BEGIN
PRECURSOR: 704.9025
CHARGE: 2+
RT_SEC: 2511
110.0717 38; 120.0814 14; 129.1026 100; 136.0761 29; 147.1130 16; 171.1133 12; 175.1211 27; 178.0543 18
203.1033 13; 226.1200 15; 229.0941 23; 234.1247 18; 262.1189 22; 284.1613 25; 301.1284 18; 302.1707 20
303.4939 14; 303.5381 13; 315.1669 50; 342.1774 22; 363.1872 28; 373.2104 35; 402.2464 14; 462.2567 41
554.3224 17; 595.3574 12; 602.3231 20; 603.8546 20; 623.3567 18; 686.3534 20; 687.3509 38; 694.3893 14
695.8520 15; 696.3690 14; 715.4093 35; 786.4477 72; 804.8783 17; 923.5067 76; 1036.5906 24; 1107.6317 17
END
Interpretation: TTVALHAIAEVQR
Chance of being right: 99%
Modifications: none
Chemical formula: C61H105N19O19
Precursor error: +5.0 ppm
Matched intensity: 52%
Bond coverage: 9 of 12
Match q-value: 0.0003
Source protein: Protein RecA (recA, A0ABT6TJW0)
Location: 71-83
Precursor neutral mass: 1407.790 Da
Order not fixed by the main ion series: A9-E10, V11-Q12
Ions assigned: y(8) = 923.5067; y(7) = 786.4477; y(8)++ = 462.2567; imm H = 110.0717; b(4) = 373.2104; y(6) = 715.4093; y(1) = 175.1211; b(3)-H2O = 284.1613; y(9) = 1036.5906; y(5) = 602.3231; b(3) = 302.1707; y(11)++ = 603.8546; b(6) = 623.3567; y(10) = 1107.6317; y(10)++ = 554.3224; y(3) = 402.2464; b(7) = 694.3893; b(2) = 203.1033; a(6) = 595.3574; internal VA = 171.1133

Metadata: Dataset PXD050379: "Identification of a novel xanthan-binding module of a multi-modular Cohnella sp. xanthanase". In terms of species, the sample is from Cohnella sp. Sample conditions: strain: 56 VKM B-36720; genome: JAZDQE000000000; material: culture supernatant (secretome); extract: in-gel tryptic digest. enzyme=trypsin. Instrument: Q Exactive HF (fragmentation by HCD).